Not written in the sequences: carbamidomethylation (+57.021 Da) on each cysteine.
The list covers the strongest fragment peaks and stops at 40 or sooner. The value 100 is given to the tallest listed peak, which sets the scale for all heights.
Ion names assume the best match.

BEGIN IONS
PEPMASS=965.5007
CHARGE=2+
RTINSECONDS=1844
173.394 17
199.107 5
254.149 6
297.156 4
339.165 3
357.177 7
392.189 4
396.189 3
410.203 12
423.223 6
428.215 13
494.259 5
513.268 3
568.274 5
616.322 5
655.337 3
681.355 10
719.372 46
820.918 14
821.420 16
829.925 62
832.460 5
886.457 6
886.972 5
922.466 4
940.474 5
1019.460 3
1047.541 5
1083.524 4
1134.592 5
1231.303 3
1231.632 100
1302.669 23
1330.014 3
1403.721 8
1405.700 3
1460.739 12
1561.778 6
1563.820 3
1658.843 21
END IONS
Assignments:
- 423.223: y3
- 494.259: y4
- 719.372: y6
- 832.460: y7
- 1047.541: y9
- 1134.592: y10
- 1231.632: y11
- 616.322: y11++
- 1302.669: y12
- 1403.721: y13
- 1460.739: y14
- 1561.778: y15
- 1658.843: y16
- 829.925: y16++
- 886.457: y17++
- 820.918: y16-H2O++
- 821.420: y16-NH3++
- 254.149: b3-H2O
- 681.355: b8-H2O
- 199.107: PT internal
- 297.156: PQA internal
- 357.177: PTGT internal
- 428.215: PTGTA internal
- 513.268: PSSQL internal
First choice: GTIPTGTAPSSQLPQAFEK
Chance of being right: 99%
Modifications: none
Molecular formula: C85H136N22O29
Theoretical neutral mass: 1928.9844 Da
Share of listed intensity explained: 83%
Backbone bonds with an ion: 13 of 18
Protein's organism: Ferrimicrobium acidiphilum
Measured neutral mass: 1928.987 Da
Peptide ends: one end was not made by the enzyme
Order not fixed by the main ion series: G1-T2, S11-Q12, P14-Q15, F17-K19

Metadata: Biological source: Ferrimicrobium acidiphilum DSM 19497. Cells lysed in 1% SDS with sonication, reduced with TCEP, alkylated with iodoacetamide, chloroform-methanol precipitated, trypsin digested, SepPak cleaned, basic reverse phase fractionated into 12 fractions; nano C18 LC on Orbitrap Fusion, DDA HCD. The sample: run type: fraction series; strain: DSM 19497; material: cells; fraction: basic reverse phase fraction 08. Protease used: trypsin. These are HCD spectra acquired on Orbitrap Fusion.